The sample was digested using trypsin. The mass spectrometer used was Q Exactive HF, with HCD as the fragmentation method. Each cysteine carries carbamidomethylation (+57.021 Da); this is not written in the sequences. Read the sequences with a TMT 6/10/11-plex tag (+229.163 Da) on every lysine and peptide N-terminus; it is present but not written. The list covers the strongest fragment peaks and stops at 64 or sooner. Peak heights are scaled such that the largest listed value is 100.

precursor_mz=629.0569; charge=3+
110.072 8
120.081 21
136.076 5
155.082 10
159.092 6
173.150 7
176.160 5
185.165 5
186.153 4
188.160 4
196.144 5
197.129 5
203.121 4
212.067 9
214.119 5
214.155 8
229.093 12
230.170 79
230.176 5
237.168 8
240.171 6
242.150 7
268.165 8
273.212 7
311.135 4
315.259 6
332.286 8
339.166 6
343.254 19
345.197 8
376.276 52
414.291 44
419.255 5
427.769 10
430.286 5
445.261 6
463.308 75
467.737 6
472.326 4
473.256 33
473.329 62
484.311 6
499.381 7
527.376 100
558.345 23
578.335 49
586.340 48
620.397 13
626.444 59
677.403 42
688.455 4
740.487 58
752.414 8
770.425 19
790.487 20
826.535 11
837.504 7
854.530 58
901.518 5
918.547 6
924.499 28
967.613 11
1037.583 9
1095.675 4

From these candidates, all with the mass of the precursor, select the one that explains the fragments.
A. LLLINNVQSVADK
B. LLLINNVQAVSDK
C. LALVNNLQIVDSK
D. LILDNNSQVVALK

Which one? C, LALVNNLQIVDSK.

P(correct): 99%
Peak assignments:
internal-VN	214.119
internal-LQ-CO	214.155
internal-NN	229.093
intact tag	230.170
internal-LQ	242.150
a1	315.259
b1	343.254
y1	376.276
b2	414.291
y2	463.308
a3	499.381
b3	527.376
y3	578.335
b4	626.444
y4	677.403
b5	740.487
y5	790.487
a6	826.535
b6-NH3	837.504
b6	854.530
y6-NH3	901.518
y6	918.547
b7	967.613
b8	1095.675